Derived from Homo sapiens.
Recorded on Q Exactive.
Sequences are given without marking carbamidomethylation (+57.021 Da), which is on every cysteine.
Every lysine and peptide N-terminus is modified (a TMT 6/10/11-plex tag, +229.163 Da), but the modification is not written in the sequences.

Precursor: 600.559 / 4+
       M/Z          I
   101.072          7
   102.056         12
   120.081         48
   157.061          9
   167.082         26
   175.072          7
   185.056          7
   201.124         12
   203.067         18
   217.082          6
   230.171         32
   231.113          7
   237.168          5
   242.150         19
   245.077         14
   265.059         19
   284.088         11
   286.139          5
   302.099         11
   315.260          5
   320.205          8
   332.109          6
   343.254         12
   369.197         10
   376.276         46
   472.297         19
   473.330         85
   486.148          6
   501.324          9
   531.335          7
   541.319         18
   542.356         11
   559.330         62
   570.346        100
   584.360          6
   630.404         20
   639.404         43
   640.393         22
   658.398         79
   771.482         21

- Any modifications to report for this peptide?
  Yes. To report: phosphorylation on S15.

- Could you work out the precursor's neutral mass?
  2398.207 Da, from (m/z − 1.00728) × 4.

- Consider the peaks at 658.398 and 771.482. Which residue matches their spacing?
  The gap equals 113.084 and corresponds to leucine or isoleucine (L/I), which has a residue mass of 113.084.

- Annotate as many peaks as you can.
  {"376.276": "y1 +K", "473.330": "y2 +P", "237.168": "y2++", "369.197": "y4++ +PS(ph)", "343.254": "b1 +L", "472.297": "b2 +E", "559.330": "b3 +S", "658.398": "b4 +V", "771.482": "b5 +I", "542.356": "y3-H3PO4", "639.404": "y4-H3PO4", "320.205": "y4-H3PO4++", "541.319": "b3-H2O", "640.393": "b4-H2O", "315.260": "a1", "531.335": "a3", "630.404": "a4", "175.072": "int SD-CO", "185.056": "int SD-H2O", "201.124": "int IS", "203.067": "int SD", "217.082": "int ES", "242.150": "int LQ", "245.077": "int DE", "265.059": "int PS(ph)", "284.088": "int DEG-H2O", "286.139": "int GDL", "302.099": "int DEG", "332.109": "int SDE", "101.072": "Imm-Q", "102.056": "Imm-E", "120.081": "Imm-F", "230.171": "cleaved tag"}

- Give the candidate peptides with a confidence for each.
  LESVISDEGDLQFPS(ph)PK
Posterior probability: 99%
Other contenders: -

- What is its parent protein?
  Unconventional myosin-IXa (MYO9A, B2RTY4), residues 1344 to 1360.

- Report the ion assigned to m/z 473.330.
  At m/z 473.330 the ion is y2, which denotes the last 2 residues (PK), charge 1+.

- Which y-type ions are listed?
  y1, y2 and y4.

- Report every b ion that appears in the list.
  b1, b2, b3, b4 and b5.